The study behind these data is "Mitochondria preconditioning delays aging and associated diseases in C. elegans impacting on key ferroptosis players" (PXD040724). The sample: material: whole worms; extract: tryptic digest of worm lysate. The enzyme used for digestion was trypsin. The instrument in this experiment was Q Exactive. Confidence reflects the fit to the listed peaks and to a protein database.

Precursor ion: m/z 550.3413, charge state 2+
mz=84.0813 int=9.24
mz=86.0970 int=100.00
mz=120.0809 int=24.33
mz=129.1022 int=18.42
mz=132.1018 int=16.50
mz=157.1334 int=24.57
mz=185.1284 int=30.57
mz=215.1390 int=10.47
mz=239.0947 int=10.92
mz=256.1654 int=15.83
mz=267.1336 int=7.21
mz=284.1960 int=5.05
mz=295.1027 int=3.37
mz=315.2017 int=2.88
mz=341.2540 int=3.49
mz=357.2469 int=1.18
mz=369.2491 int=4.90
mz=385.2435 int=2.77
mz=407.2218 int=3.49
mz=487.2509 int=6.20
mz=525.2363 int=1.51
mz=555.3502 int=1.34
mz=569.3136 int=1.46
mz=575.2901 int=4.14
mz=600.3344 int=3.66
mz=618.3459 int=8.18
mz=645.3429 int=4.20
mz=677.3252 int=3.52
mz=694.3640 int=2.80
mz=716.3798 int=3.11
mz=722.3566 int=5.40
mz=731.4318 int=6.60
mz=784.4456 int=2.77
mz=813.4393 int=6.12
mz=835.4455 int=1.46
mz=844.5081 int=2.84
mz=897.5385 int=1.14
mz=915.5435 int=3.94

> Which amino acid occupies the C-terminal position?
L/I (leucine or isoleucine).

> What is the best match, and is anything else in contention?
LAALLKETGAL
Conf.: 0.99

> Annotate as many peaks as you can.
84.08 → immonium K-NH3
86.10 → immonium L/I
132.10 → y1
157.13 → a2
185.13 → b2
256.17 → b3
341.25 → a4
369.25 → b4
600.33 → y6-H2O
618.35 → y6
731.43 → y7
844.51 → y8
897.54 → b9
915.54 → y9

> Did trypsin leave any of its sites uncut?
1 skipped, after K6.

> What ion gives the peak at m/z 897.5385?
The peak at m/z 897.5385 is assigned to b9, which represents the first 9 residues (LAALLKETG), charge 1+.